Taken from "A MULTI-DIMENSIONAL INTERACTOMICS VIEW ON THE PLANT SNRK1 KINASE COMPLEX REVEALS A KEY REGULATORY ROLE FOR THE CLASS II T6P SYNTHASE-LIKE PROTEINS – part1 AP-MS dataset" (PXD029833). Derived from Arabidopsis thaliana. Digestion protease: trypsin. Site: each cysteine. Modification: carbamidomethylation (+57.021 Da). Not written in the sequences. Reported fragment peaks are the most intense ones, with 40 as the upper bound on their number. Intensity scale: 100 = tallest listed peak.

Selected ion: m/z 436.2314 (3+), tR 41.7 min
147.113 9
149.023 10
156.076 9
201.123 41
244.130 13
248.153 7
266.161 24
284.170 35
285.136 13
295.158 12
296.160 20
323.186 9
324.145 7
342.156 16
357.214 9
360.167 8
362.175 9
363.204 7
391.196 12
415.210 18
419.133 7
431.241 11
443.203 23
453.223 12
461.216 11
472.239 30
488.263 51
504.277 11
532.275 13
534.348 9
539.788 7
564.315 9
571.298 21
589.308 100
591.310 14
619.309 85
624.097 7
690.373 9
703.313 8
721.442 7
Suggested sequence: DLKDFVTGFHK (almost certain)
Elemental formula: C61H91N15O17 | Calculated monoisotopic mass: 1305.6717 Da | Intensity explained: 71% | Source protein: Ribosomal RNA-processing protein 17 (At1g11240, A0A654E8Y1) | Residues: 40-50 | Residues the ladder does not order: D1-L2
Peaks accounted for: 589.308 (y_5), 619.309 (b_5), 488.263 (y_4), 201.123 (a_2), 284.170 (y_2), 472.239 (b_4), 266.161 (y_2-H2O), 443.203 (TGFH internal), 571.298 (y_5-H2O), 342.156 (GFH internal), 591.310 (a_5), 285.136 (FH internal), 244.130 (KD internal), 295.158 (y_5^2+), 391.196 (KDF internal), 431.241 (y_3), 147.113 (y_1), 357.214 (b_3), 539.788 (y_9^2+)